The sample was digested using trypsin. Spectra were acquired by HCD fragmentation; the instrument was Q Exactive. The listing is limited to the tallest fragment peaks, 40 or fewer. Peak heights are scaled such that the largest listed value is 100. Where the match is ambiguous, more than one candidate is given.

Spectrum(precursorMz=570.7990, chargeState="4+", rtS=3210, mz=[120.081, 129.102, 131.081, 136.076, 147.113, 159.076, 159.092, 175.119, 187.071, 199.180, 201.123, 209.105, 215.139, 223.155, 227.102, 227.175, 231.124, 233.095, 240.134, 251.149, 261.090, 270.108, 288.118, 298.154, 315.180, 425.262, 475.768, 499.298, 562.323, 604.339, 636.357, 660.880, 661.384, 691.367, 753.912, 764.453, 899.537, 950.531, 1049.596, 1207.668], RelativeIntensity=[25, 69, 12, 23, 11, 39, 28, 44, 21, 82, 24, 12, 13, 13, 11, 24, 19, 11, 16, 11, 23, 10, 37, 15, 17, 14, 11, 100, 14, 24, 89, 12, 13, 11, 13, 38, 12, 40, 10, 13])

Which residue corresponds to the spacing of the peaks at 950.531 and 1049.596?
Gap 99.065: valine (V), residue mass 99.068.

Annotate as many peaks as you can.
| m/z | ion |
|---|---|
| 175.119 | y(1) +R |
| 499.298 | y(4) +PNL |
| 636.357 | y(5) +H |
| 764.453 | y(6) +K |
| 950.531 | y(7) +W |
| 475.768 | y(7)++ |
| 1049.596 | y(8) +V |
| 1207.668 | y(10) +GT |
| 604.339 | y(10)++ |
| 660.880 | y(11)++ +I |
| 753.912 | y(13)++ +AD |
| 227.175 | b(2) +LL |
| 199.180 | a(2) |
| 131.081 | int. TG-CO |
| 159.076 | int. TG |
| 187.071 | int. GE |
| 201.123 | int. TV |
| 215.139 | int. LT |
| 233.095 | int. EM-CO |
| 261.090 | int. EM |
| 270.108 | int. TGE-H2O |
| 288.118 | int. TGE |
| 315.180 | int. WK |
| 159.092 | imm W |
| 661.384 | y(11)++ isotope |

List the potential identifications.
1. LLTGEMEADIGTVWKHPNLR | 0.99

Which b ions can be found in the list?
b2.

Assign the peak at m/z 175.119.
The annotation at m/z 175.119 is y(1), which stands for the last residue (R), charge 1+.